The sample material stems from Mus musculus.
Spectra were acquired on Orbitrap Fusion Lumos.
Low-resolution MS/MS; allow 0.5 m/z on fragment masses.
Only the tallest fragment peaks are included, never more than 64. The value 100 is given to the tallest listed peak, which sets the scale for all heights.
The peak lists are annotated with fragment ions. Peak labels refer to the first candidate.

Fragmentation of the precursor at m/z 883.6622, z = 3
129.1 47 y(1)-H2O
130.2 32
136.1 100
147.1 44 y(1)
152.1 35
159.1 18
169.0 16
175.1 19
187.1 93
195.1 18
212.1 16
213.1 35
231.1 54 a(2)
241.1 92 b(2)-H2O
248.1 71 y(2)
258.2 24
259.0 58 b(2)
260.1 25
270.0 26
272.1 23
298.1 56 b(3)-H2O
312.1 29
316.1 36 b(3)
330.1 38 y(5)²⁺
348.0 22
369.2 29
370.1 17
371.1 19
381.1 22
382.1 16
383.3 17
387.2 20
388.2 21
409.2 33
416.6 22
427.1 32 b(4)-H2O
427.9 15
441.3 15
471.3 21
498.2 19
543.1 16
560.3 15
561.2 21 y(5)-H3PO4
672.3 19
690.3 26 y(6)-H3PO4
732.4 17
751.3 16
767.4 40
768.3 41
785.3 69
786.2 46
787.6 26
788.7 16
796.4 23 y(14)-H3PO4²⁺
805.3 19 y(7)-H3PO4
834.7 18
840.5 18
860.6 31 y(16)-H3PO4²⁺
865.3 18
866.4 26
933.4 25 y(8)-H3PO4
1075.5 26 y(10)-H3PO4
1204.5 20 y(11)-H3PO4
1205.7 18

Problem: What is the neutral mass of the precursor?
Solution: The expression (m/z − 1.00728) × 3 evaluates to 2647.965 Da.

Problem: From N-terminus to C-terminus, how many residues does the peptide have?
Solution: It has 23 residues.

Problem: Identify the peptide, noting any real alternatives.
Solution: EEGEEEEGAEEEEAAKDES[Phospho]EDTK - confident